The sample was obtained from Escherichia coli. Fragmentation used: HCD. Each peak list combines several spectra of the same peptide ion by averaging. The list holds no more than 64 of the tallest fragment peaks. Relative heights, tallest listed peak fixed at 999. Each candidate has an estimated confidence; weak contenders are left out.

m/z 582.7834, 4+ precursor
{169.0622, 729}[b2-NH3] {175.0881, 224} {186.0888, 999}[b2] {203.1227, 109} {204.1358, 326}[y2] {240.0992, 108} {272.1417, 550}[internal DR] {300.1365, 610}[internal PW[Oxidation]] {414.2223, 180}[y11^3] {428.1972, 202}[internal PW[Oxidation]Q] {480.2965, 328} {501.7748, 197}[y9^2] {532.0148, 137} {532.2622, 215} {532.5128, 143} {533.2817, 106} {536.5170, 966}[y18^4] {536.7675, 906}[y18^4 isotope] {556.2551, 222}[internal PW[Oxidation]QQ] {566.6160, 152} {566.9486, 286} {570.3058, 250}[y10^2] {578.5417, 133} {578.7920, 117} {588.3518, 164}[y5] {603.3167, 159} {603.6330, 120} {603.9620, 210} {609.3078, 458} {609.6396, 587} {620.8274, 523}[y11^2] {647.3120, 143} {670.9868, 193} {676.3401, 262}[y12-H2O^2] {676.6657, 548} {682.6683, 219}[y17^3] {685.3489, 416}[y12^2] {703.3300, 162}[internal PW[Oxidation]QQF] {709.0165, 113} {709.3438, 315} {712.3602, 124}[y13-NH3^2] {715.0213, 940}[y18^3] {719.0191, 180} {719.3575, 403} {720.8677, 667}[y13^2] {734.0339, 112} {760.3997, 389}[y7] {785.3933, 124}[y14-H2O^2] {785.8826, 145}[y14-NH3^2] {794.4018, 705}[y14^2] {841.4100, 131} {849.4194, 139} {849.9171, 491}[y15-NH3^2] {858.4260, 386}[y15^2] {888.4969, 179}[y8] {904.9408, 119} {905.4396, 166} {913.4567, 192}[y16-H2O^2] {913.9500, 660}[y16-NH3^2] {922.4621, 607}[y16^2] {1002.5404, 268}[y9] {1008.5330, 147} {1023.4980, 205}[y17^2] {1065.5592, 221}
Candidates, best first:
* ANPW[Oxidation]QQFAETHNKGDRVEGK [95%]
Chemical formula: C100H150N32O33; Monoisotopic mass: 2327.1043 Da; Matched intensity: 68%; Organism: Escherichia coli; Residues whose order the peaks leave open: A1-N2, G14-D15, R16-E18, G19-K20